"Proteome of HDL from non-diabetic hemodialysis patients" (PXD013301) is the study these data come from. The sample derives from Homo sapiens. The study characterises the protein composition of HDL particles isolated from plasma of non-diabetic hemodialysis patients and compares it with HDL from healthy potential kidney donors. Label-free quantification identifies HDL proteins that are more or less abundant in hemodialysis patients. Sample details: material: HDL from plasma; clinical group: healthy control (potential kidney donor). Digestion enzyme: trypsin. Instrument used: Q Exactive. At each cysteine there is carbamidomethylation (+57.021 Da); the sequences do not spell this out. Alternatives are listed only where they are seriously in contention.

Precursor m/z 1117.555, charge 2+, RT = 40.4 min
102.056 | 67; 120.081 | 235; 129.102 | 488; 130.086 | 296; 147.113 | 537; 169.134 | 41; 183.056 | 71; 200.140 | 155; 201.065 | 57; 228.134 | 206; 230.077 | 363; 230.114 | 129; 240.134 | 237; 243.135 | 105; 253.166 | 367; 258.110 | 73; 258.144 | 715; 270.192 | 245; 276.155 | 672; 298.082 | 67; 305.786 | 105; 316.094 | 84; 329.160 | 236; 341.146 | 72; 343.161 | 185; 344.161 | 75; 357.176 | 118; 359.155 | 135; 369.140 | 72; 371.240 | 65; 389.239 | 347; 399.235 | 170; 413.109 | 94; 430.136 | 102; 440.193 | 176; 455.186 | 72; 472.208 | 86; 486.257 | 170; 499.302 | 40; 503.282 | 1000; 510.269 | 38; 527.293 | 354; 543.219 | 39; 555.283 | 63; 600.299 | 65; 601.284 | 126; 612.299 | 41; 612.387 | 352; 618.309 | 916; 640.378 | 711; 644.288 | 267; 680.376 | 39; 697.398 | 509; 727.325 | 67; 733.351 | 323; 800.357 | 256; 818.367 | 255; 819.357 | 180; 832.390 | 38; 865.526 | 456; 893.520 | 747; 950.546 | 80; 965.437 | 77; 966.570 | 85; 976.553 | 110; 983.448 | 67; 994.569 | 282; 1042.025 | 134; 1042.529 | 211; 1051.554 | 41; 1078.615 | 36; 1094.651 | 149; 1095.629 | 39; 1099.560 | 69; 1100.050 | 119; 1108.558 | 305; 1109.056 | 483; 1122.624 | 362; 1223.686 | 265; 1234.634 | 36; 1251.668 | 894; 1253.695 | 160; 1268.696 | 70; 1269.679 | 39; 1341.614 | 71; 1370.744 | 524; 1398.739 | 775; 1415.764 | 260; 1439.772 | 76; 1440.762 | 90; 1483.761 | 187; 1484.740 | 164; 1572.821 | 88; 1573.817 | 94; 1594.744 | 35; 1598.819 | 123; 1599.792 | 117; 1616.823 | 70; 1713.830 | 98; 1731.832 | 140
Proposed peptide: LREQLGPVTQEFW[Dioxidation]DNLEK
Est. probability: 90%
Chemical formula: C99H152N26O33 | Calculated monoisotopic mass: 2233.1015 Da | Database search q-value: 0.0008 | Taxon: Homo sapiens | Measured neutral mass: 2233.095 Da
Interpreted peaks:
102.056 → Imm-E
120.081 → Imm-F
129.102 → y1-H2O+
130.086 → y1-NH3+
147.113 → y1+
200.140 → internal NL-CO
228.134 → internal NL
230.077 → internal DN
230.114 → internal TQ
243.135 → internal LE
253.166 → b2-NH3+
258.110 → internal EQ
258.144 → y2-H2O+
270.192 → b2+
276.155 → y2+
341.146 → internal TQE-H2O
343.161 → internal DNL
357.176 → internal NLE
359.155 → internal TQE
371.240 → a3+
389.239 → y3+
399.235 → b3+
486.257 → y4-NH3+
499.302 → a4+
503.282 → y4+
510.269 → b4-NH3+
527.293 → b4+
600.299 → y5-H2O+
601.284 → y5-NH3+
612.387 → a5+
618.309 → y5+
640.378 → b5+
680.376 → b6-NH3+
697.398 → b6+
818.367 → y6-H2O+
819.357 → y6-NH3+
865.526 → a8+
893.520 → b8+
965.437 → y7-H2O+
966.570 → a9+
976.553 → b9-H2O+
983.448 → y7+
994.569 → b9+
1108.558 → precursor-H2O++
1109.056 → precursor-H2O++ M+1
1122.624 → b10+
1234.634 → b11-NH3+
1251.668 → b11+
1370.744 → a12+
1398.739 → b12+
1594.744 → y13+
1599.792 → b13-NH3+
1713.830 → b14-H2O+
1731.832 → b14+